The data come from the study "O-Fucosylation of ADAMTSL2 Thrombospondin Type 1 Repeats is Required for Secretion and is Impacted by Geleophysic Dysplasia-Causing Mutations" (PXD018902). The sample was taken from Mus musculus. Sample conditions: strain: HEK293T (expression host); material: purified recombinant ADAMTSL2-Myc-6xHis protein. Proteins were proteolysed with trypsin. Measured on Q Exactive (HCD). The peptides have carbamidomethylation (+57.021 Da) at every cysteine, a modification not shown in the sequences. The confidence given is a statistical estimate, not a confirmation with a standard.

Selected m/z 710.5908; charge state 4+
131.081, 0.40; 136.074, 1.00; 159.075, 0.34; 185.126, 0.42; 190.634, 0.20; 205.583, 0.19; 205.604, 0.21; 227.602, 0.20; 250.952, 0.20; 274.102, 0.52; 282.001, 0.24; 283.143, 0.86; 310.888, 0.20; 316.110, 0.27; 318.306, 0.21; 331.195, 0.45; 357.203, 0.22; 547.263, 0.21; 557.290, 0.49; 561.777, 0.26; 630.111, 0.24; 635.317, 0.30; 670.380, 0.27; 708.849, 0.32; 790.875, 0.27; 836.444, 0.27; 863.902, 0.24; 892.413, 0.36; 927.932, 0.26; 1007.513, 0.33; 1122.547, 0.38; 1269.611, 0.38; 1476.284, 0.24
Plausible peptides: {"SADVLALADEAGFYFFN[Deamidated]GNYKVDSPK": "98%"}
Elemental formula: C131H187N29O42 | Theoretical neutral mass: 2838.3388 Da | Matched intensity: 66% | Backbone bonds with an ion: 13 of 25 | Residues whose order the peaks leave open: S1-A2, V4-A6, A8-E10, F13-Y14, G18-N19, Y20-D23, S24-K26
Peak assignments:
  136.074 Imm-Y
  274.102 b3
  557.290 b6
  331.195 y3
  185.126 int LA
  131.081 a2
  1269.611 y11
  1122.547 y10
  892.413 y15++
  159.075 b2
  1007.513 y9
  708.849 y12++
  635.317 y11++
  670.380 b7
  836.444 y7
  316.110 int ADE
  561.777 y10++
  927.932 y16++
  863.902 y14++